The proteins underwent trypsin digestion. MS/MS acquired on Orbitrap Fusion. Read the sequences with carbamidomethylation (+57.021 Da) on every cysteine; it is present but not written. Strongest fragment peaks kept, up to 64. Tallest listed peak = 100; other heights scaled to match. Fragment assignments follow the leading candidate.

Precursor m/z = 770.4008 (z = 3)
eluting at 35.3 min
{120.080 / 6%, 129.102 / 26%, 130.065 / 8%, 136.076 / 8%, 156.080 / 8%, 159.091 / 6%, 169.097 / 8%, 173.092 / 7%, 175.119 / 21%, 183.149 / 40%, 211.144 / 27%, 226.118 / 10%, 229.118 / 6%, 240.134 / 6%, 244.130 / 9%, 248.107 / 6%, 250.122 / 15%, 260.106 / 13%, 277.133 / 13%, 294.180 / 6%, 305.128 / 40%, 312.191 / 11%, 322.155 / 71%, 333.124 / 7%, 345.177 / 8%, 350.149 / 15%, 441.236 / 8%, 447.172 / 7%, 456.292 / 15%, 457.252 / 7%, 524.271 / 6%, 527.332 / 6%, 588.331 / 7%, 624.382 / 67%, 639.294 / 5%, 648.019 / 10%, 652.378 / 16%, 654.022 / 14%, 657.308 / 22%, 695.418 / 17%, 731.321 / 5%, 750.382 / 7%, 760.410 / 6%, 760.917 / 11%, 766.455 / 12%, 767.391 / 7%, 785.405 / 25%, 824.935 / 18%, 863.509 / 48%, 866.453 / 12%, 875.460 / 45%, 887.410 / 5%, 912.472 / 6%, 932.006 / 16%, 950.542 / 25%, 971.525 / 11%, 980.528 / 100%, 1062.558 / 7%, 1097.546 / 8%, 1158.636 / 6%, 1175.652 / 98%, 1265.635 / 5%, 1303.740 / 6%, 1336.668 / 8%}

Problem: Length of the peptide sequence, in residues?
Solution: It has 21 residues.

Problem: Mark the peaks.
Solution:
  175.119 y(1) +R
  456.292 y(4) +PAL
  527.332 y(5) +A
  624.382 y(6) +P
  695.418 y(7) +A
  766.455 y(8) +A
  863.509 y(9) +P
  950.542 y(10) +S
  1175.652 y(12) +PQ
  588.331 y(12)(2+)
  1303.740 y(13) +K
  652.378 y(13)(2+)
  760.410 y(15)(2+) +TD
  824.935 y(16)(2+) +E
  875.460 y(17)(2+) +T
  932.006 y(18)(2+) +L
  980.528 y(19)(2+) +P
  654.022 y(19)(3+)
  350.149 b(2) +WY
  1158.636 y(12)-NH3
  866.453 y(17)-H2O(2+)
  971.525 y(19)-H2O(2+)
  322.155 a(2)
  169.097 int. PA
  183.149 int. PL-CO
  211.144 int. PL
  226.118 int. PQ
  240.134 int. PAA
  244.130 int. DK
  294.180 int. PLT-H2O
  312.191 int. PLT
  345.177 int. TDK
  441.236 int. PLTE
  447.172 int. TETD
  657.308 int. PLTETD
  136.076 imm. Y
  159.091 imm. W
  760.917 y(15)(2+) 13C

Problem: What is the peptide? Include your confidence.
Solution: WYPLTETDKPQSPAAPAPALR
Assignment confidence: 0.99
Lower-ranked matches: none in contention